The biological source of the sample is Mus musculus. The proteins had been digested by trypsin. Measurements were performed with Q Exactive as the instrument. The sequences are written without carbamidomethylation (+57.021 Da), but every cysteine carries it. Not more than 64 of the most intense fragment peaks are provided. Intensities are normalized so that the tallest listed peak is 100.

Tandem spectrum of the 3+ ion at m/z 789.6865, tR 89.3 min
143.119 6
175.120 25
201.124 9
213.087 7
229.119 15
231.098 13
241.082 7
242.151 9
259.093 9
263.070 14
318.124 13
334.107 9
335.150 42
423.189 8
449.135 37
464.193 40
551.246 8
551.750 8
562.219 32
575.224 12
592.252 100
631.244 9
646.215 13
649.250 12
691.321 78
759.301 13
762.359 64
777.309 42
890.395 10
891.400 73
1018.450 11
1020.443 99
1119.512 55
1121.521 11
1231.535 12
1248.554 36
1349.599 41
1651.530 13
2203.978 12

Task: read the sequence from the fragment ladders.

The precursor's neutral mass is 2366.038 Da, given m/z 789.6865 and charge 3+.

y fragments, read from the C-terminus, starting with one water and one proton (19.018):
y1 175.120: +156.102 = R
y2 335.150: +160.030 = C(+57.02)
y3 464.193: +129.043 = E
y4 592.252: +128.059 = Q
y5 691.321: +99.069 = V
y6 762.359: +71.038 = A
y7 891.400: +129.041 = E
y8 1020.443: +129.043 = E
y(n) 1349.599: +329.156 = a stretch of undetermined residues
The whole peptide (MH+) lies 1017.45 above the last y ion, matching a stretch of undetermined residues

b ladder as read from the N-terminus, with a proton (1.007) as the base:
b2 263.070: +262.063 = a gap that could be D + M(+15.99), or M + M
b3 334.107: +71.037 = A
b4 449.135: +115.028 = D
b5 562.219: +113.084 = L/I
b6 649.250: +87.031 = S
b7 777.309: +128.059 = Q
b8 890.395: +113.086 = L/I
b9 1018.450: +128.055 = Q
b10 1119.512: +101.062 = T
b11 1248.554: +129.042 = E

The complement of y 1020.443 lies 99.06 from b 1248.554: V

Partial sequence: [262.063 Da]ADLSQLQTEVEEAVQECR. L = Leu or Ile.

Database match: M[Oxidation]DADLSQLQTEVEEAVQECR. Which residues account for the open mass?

The gap of 262.063 is M[Oxidation]D, calculated 262.062.
The whole peptide comes to 2366.037 Da, against 2366.038 measured.

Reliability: 0.99
Peaks accounted for: 175.120 (y1); 335.150 (y2); 464.193 (y3); 592.252 (y4); 691.321 (y5); 762.359 (y6); 891.400 (y7); 1020.443 (y8); 1349.599 (y11); 263.070 (b2); 334.107 (b3); 449.135 (b4); 562.219 (b5); 649.250 (b6); 777.309 (b7); 890.395 (b8); 1018.450 (b9); 1119.512 (b10); 1248.554 (b11); 318.124 (y2-NH3); 575.224 (y4-NH3); 551.750 (y9-NH3++); 631.244 (b6-H2O); 759.301 (b7-H2O); 201.124 (internal LS); 213.087 (internal TE-H2O); 229.119 (internal DL); 231.098 (internal TE); 241.082 (internal EE-H2O); 242.151 (internal QL); 259.093 (internal EE)